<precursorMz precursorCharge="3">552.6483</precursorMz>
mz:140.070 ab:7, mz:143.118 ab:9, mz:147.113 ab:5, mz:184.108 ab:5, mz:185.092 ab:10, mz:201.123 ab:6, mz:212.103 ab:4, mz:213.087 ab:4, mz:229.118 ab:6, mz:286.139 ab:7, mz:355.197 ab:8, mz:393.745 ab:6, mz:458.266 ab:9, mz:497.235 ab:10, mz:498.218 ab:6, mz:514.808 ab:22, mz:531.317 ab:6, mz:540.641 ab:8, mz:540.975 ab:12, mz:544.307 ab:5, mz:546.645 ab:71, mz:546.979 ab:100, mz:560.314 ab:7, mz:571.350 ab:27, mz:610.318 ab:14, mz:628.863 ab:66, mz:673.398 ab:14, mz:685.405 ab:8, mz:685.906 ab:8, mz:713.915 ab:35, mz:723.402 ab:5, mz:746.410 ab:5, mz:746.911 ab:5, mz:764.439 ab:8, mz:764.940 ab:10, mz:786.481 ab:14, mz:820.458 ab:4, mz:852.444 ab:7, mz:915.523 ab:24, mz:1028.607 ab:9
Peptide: QTGLDLLEILRQEK, 99%
Elemental formula: C72H126N20O24
Monoisotopic mass: 1654.9254 Da
Bonds covered: 11 of 13
Protein: 2',3'-cyclic-nucleotide 3'-phosphodiesterase (CNP, P09543)
Location: 343-356
Organism: Homo sapiens
Measured neutral mass: 1654.923 Da
Order not shown by the fragments: R11-E13
Assignments:
y1 147.113
y4 560.314
y5 673.398
y6 786.481
y6(2+) 393.745
y7 915.523
y7(2+) 458.266
y8 1028.607
y8(2+) 514.808
y9(2+) 571.350
y10(2+) 628.863
y11(2+) 685.405
y12(2+) 713.915
y13(2+) 764.439
b2-H2O 212.103
b2-NH3 213.087
b5-H2O 497.235
b5-NH3 498.218
b6-H2O 610.318
b7-H2O 723.402
b8-H2O 852.444
b13-H2O(2+) 746.410
precursor-H2O(3+) 546.645
int. LD-CO 201.123
int. LD 229.118
int. GLD 286.139
precursor-H2O(3+) M+1 546.979
y11(2+) M+1 685.906
b13-H2O(2+) M+1 746.911
y13(2+) M+1 764.940

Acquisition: Organism(s): Homo sapiens. Sample details: material: post mortem brain cortex. Enzyme: trypsin. How were the spectra acquired? On Orbitrap Fusion Lumos, using HCD.